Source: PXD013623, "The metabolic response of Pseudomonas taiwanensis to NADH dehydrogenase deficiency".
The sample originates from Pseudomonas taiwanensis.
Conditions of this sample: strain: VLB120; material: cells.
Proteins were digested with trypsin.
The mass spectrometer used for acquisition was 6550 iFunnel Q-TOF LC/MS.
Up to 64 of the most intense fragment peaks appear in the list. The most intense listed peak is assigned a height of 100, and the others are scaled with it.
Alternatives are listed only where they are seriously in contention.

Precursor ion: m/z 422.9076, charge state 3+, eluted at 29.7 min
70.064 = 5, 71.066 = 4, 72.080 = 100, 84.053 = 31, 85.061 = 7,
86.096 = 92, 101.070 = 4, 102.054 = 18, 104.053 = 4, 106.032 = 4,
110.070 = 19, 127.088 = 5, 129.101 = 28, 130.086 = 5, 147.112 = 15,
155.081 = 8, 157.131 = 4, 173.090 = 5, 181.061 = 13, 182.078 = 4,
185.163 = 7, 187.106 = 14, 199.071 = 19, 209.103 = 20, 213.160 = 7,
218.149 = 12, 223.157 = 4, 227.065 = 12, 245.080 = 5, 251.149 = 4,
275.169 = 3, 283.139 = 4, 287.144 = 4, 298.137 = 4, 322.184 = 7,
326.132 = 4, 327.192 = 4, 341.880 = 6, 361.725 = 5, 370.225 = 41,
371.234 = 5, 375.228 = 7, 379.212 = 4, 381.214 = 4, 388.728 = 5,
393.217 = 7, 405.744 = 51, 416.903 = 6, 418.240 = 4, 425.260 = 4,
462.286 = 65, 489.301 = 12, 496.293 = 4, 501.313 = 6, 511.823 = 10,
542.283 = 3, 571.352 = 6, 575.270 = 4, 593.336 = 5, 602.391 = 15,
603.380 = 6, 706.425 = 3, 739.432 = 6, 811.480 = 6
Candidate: EDVIAHLGTIAK (probable, 90%)
Mods: none; Elemental formula: C56H95N15O18; Monoisotopic mass: 1265.6980 Da; Intensity explained: 69%; Source protein: Chaperone protein HtpG (htpG, A0A7L9GEP6); Position in protein: 91-102; Organism: Pseudomonas taiwanensis; Order not shown by the fragments: E1-D2, G8-I10
Ion assignments:
  72.080 immonium V
  86.096 immonium L/I
  462.286 y9(2+)
  405.744 y8(2+)
  370.225 y7(2+)
  129.101 y1-18
  209.103 int. AH
  110.070 immonium H
  102.054 a1
  602.391 y6
  147.112 y1
  218.149 y2
  489.301 y5
  227.065 b2-18
  511.823 y10(2+)
  322.184 int. IAH
  185.163 int. VI-28
  213.160 int. VI
  416.903 prec-18(3+)
  130.086 y1-17
  245.080 b2
  326.132 b3-18
  251.149 int. HL
  223.157 int. HL-28